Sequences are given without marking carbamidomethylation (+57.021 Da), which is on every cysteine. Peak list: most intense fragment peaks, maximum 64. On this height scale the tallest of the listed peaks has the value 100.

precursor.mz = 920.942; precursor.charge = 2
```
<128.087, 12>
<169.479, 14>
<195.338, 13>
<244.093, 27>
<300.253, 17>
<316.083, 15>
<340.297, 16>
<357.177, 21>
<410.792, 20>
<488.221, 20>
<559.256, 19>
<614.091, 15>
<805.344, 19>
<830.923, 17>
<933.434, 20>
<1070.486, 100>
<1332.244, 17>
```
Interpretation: (+43.01)-EAIMAIVHQLDNQCR
Probability correct: 0.40
Neutral mass: 1839.869 Da
Assigned peaks: b2 (244.093), b3 (357.177), b4 (488.221), b5 (559.256), y7 (933.434), y8 (1070.486)

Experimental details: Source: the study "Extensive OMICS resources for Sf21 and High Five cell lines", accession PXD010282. Species in the dataset: Spodoptera frugiperda and Trichoplusia ni. Recorded for this sample: strain: High Five; material: cells; extract: tryptic peptides, high pH reversed-phase prefractionated; method: MaxQuant Andromeda peak list, HCD FTMS. Cleaved with trypsin. The software merged each recognised isotope cluster into one peak at charge 1.